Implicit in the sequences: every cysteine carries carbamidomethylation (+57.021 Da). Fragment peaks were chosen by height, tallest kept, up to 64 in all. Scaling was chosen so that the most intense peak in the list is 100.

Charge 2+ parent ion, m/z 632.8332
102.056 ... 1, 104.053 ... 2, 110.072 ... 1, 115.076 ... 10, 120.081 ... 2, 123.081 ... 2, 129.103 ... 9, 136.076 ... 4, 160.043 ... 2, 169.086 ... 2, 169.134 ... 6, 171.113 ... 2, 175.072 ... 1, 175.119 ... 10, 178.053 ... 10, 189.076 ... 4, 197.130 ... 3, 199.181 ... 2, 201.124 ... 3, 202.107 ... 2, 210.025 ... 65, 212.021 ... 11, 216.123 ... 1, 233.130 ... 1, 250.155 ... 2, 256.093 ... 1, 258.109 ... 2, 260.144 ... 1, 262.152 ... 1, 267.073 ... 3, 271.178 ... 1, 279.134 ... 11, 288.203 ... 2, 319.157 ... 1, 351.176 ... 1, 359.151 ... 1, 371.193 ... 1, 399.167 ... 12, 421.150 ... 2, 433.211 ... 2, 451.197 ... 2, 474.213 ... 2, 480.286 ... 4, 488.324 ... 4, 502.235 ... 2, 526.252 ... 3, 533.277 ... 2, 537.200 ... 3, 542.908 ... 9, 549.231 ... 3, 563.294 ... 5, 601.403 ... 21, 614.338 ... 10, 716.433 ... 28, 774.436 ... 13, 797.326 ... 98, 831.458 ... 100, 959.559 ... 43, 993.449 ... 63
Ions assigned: y1 = 175.119, y2 = 288.203, y4 = 488.324, y5 = 601.403, y6 = 716.433, y7 = 831.458, y8 = 959.559, y8++ = 480.286, b2 = 175.072, b5 = 549.231, y2-NH3 = 271.178, immonium M = 104.053
Top candidate: SSMKDDLTVLR
Probability correct: 99%
Modified residues: none; Formula: C52H93N15O19S; Share of listed intensity explained: 36%; Bonds covered: 8 of 10; Protein: Betaine lipid synthase (BTA1, Q6DN05); Measured neutral mass: 1263.652 Da; Cleavage: one end was not made by the enzyme; Order not shown by the fragments: T8-V9

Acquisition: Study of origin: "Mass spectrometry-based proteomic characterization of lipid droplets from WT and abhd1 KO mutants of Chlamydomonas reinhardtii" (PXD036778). Species sampled: Chlamydomonas reinhardtii. Experimental condition: material: isolated lipid droplets; treatment: nitrogen starvation; genotype: wild type. The digestion used trypsin. Spectra from Q Exactive HF.